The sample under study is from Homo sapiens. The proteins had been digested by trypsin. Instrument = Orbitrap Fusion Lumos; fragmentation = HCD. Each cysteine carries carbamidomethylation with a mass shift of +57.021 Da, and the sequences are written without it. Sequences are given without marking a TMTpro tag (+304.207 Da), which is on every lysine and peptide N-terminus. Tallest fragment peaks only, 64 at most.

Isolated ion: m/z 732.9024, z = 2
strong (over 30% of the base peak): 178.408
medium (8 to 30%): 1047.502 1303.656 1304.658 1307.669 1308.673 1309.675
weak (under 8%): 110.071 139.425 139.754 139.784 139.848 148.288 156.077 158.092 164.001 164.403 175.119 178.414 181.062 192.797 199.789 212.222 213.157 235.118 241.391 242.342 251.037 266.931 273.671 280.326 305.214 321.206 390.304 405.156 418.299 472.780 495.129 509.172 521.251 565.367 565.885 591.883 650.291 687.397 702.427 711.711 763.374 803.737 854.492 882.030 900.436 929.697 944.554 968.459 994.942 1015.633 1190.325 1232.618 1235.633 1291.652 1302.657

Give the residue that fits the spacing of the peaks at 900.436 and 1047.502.
Gap 147.066: phenylalanine (F), residue mass 147.068.

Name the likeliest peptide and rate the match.
IFHLEVCSR
Confidence in the match: high, 99%
Close rivals: none close

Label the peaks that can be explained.
175.12 -> y1, 521.25 -> y4, 650.29 -> y5, 763.37 -> y6, 900.44 -> y7, 1047.50 -> y8, 418.30 -> b1, 565.37 -> b2, 702.43 -> b3, 944.55 -> b5, 472.78 -> b5^2, 158.09 -> y1-17, 405.16 -> y3-17, 390.30 -> a1, 110.07 -> immonium H, 305.21 -> intact tag